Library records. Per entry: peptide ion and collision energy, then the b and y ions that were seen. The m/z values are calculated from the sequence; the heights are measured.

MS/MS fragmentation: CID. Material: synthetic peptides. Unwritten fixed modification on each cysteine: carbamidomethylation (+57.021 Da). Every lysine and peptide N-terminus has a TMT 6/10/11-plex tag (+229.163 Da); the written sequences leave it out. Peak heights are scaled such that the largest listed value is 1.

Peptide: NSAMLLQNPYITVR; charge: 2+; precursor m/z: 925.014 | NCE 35
pk 344.213 0.170 [b1]
pk 375.235 0.150 [y3]
pk 431.245 0.300 [b2]
pk 488.319 0.080 [y4]
pk 502.282 0.480 [b3]
pk 552.314 0.020 [y9^2]
pk 633.323 0.790 [b4]
pk 651.382 0.060 [y5]
pk 674.376 0.040 [y11^2]
pk 709.895 0.010 [y12^2]
pk 746.407 1.000 [b5]
pk 748.435 0.730 [y6]
pk 753.411 0.030 [y13^2]
pk 859.491 0.880 [b6]
pk 862.478 0.620 [y7]
pk 987.549 0.580 [b7]
pk 990.537 0.650 [y8]
pk 1101.592 0.830 [b8]
pk 1103.621 0.870 [y9]
pk 1198.645 0.040 [b9]
pk 1216.705 0.590 [y10]
pk 1347.745 0.460 [y11]
pk 1361.708 0.140 [b10]
pk 1418.782 0.290 [y12]
pk 1474.793 0.270 [b11]
pk 1505.814 0.300 [y13]
pk 1575.840 0.070 [b12]
pk 1674.909 0.130 [b13]

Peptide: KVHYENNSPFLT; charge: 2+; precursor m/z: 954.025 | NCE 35
pk 477.271 0.040 [y4]
pk 564.303 0.010 [y5]
pk 587.428 0.080 [b1]
pk 615.356 0.060 [b6^2]
pk 672.377 0.190 [b7^2]
pk 686.497 0.070 [b2]
pk 715.893 0.420 [b8^2]
pk 764.420 0.060 [b9^2]
pk 823.555 0.240 [b3]
pk 837.954 1.000 [b10^2]
pk 894.496 0.850 [b11^2]
pk 921.431 0.030 [y8]
pk 986.619 0.060 [b4]
pk 1084.495 0.020 [y9]
pk 1115.661 0.080 [b5]
pk 1221.553 0.030 [y10]
pk 1229.704 0.040 [b6]
pk 1320.622 0.020 [y11]
pk 1343.747 0.060 [b7]
pk 1430.779 0.090 [b8]

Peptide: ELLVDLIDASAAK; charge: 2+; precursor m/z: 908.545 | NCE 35
pk 359.213 0.190 [b1]
pk 376.276 0.220 [y1]
pk 447.313 0.150 [y2]
pk 472.297 0.290 [b2]
pk 518.350 0.120 [y3]
pk 566.824 0.010 [y9^2]
pk 585.381 0.450 [b3]
pk 605.382 0.190 [y4]
pk 676.419 0.820 [y5]
pk 684.449 0.340 [b4]
pk 729.442 0.010 [y12^2]
pk 791.446 0.420 [y6]
pk 799.476 1.000 [b5]
pk 912.560 0.170 [b6]
pk 1017.614 0.610 [y8]
pk 1025.644 0.270 [b7]
pk 1132.641 0.430 [y9]
pk 1140.671 0.510 [b8]
pk 1211.708 0.150 [b9]
pk 1231.710 0.300 [y10]
pk 1298.740 0.070 [b10]
pk 1344.794 0.150 [y11]
pk 1369.778 0.030 [b11]
pk 1440.815 0.100 [b12]
pk 1457.878 0.110 [y12]

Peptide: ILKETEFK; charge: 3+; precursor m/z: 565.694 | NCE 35
pk 343.254 0.226 [b1]
pk 376.276 0.151 [y1]
pk 377.221 0.019 [y4^2]
pk 407.302 0.189 [b3^2]
pk 456.338 0.132 [b2]
pk 471.823 0.509 [b4^2]
pk 522.347 0.283 [b5^2]
pk 523.344 0.453 [y2]
pk 586.868 0.623 [b6^2]
pk 620.371 0.245 [y6^2]
pk 652.387 0.170 [y3]
pk 660.402 0.151 [b7^2]
pk 676.913 1.000 [y7^2]
pk 753.434 0.321 [y4]
pk 882.477 0.132 [y5]
pk 942.639 0.038 [b4]
pk 1172.729 0.019 [b6]

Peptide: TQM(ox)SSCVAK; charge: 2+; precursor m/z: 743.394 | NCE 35
pk 331.218 0.560 [b1]
pk 376.276 0.860 [y1]
pk 397.226 0.090 [y5^2]
pk 440.742 0.050 [y6^2]
pk 447.313 0.440 [y2]
pk 459.276 0.700 [b2]
pk 514.259 0.050 [y7^2]
pk 546.381 0.590 [y3]
pk 606.312 0.370 [b3]
pk 693.344 0.340 [b4]
pk 706.412 0.400 [y4]
pk 793.444 0.480 [y5]
pk 880.476 0.910 [y6]
pk 940.407 0.160 [b6]
pk 1027.511 0.370 [y7]
pk 1039.475 0.800 [b7]
pk 1110.512 1.000 [b8]
pk 1155.570 0.300 [y8]

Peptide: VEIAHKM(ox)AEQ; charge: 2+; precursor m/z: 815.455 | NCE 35
pk 329.239 0.080 [b1]
pk 458.281 0.250 [b2]
pk 494.192 0.010 [y4]
pk 568.863 0.360 [b6^2]
pk 571.365 0.210 [b3]
pk 586.818 0.020 [y8^2]
pk 642.402 0.470 [b4]
pk 651.340 0.050 [y9^2]
pk 677.899 0.170 [b8^2]
pk 742.421 1.000 [b9^2]
pk 779.461 0.150 [b5]
pk 851.449 0.100 [y5]
pk 988.508 0.170 [y6]
pk 1059.545 0.150 [y7]
pk 1136.719 0.040 [b6]
pk 1172.630 0.100 [y8]
pk 1283.755 0.020 [b7]
pk 1301.672 0.080 [y9]

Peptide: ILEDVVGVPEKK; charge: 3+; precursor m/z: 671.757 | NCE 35
pk 343.254 0.110 [b1]
pk 367.270 0.200 [y2^2]
pk 376.276 0.050 [y1]
pk 456.338 0.080 [b2]
pk 480.318 1.000 [y4^2]
pk 529.852 0.100 [y5^2]
pk 558.363 0.210 [y6^2]
pk 585.381 0.090 [b3]
pk 607.897 0.110 [y7^2]
pk 657.431 0.510 [y8^2]
pk 700.408 0.450 [b4]
pk 714.945 0.130 [y9^2]
pk 733.534 0.040 [y2]
pk 779.466 0.120 [y10^2]
pk 799.476 0.290 [b5]
pk 819.498 0.070 [b11^2]
pk 836.008 0.330 [y11^2]
pk 862.576 0.020 [y3]
pk 898.545 0.170 [b6]
pk 955.566 0.380 [b7]
pk 959.629 0.760 [y4]
pk 1054.635 0.340 [b8]
pk 1058.697 0.020 [y5]
pk 1115.719 0.090 [y6]
pk 1214.787 0.020 [y7]
pk 1280.730 0.040 [b10]

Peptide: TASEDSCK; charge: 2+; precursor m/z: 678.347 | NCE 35
pk 331.218 0.090 [b1]
pk 376.276 0.100 [y1]
pk 402.255 0.080 [b2]
pk 434.208 0.010 [y5^2]
pk 489.287 0.060 [b3]
pk 536.306 0.050 [y2]
pk 618.330 0.190 [b4]
pk 623.338 1.000 [y3]
pk 733.357 0.760 [b5]
pk 738.365 0.140 [y4]
pk 820.389 0.070 [b6]
pk 867.408 0.040 [y5]
pk 954.440 0.190 [y6]
pk 980.419 0.030 [b7]
pk 1025.477 0.190 [y7]

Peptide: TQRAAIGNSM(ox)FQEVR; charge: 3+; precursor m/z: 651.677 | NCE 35
pk 274.187 0.211 [y2]
pk 615.378 1.000 [b3]
pk 840.422 0.263 [b13^2]
pk 889.956 0.053 [b14^2]

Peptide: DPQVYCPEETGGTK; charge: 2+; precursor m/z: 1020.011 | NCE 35
pk 345.197 0.400 [b1]
pk 376.276 0.050 [y1]
pk 442.250 0.020 [b2]
pk 477.323 0.040 [y2]
pk 534.345 0.070 [y3]
pk 570.308 0.280 [b3]
pk 591.366 0.160 [y4]
pk 604.295 0.010 [y9^2]
pk 669.377 0.370 [b4]
pk 692.414 0.280 [y5]
pk 821.457 0.180 [y6]
pk 832.440 0.390 [b5]
pk 847.917 0.190 [y13^2]
pk 950.499 0.050 [y7]
pk 992.471 0.250 [b6]
pk 1047.552 1.000 [y8]
pk 1207.583 0.570 [y9]
pk 1218.566 0.120 [b8]
pk 1347.609 0.150 [b9]
pk 1370.646 0.640 [y10]
pk 1448.656 0.050 [b10]
pk 1469.714 0.160 [y11]
pk 1505.678 0.030 [b11]
pk 1562.699 0.030 [b12]
pk 1597.773 0.010 [y12]
pk 1663.747 0.040 [b13]
pk 1694.826 0.600 [y13]

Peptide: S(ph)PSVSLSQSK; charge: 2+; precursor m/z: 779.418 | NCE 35
pk 376.276 0.110 [y1]
pk 396.245 0.020 [y5^2]
pk 397.169 0.350 [b1]
pk 463.308 0.060 [y2]
pk 489.295 0.020 [y7^2]
pk 532.811 0.020 [y8^2]
pk 581.253 0.030 [b3]
pk 591.366 0.070 [y3]
pk 678.398 0.160 [y4]
pk 680.322 0.060 [b4]
pk 767.354 0.060 [b5]
pk 791.482 0.090 [y5]
pk 878.514 0.410 [y6]
pk 880.438 0.010 [b6]
pk 977.583 0.110 [y7]
pk 1064.615 0.020 [y8]
pk 1161.668 1.000 [y9]
pk 1182.561 0.030 [b9]

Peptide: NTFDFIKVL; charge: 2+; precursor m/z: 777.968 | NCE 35
pk 344.213 0.090 [b1]
pk 445.261 0.070 [b2]
pk 588.428 0.190 [y3]
pk 592.329 0.060 [b3]
pk 662.887 1.000 [b7^2]
pk 701.512 0.090 [y4]
pk 707.356 0.690 [b4]
pk 712.421 0.860 [b8^2]
pk 848.581 0.580 [y5]
pk 854.425 0.100 [b5]
pk 963.608 0.100 [y6]
pk 967.509 0.140 [b6]
pk 1110.676 0.100 [y7]
pk 1211.724 0.090 [y8]

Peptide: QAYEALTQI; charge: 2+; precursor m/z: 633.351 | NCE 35
pk 260.160 0.125 [y2]
pk 358.229 0.014 [b1]
pk 361.208 0.278 [y3]
pk 429.266 0.028 [b2]
pk 474.292 0.083 [y4]
pk 545.329 0.069 [y5]
pk 592.329 0.056 [b3]
pk 674.372 0.042 [y6]
pk 721.372 0.111 [b4]
pk 792.409 0.250 [b5]
pk 905.493 1.000 [b6]
pk 908.472 0.014 [y8]
pk 1006.541 0.541 [b7]
pk 1134.599 0.014 [b8]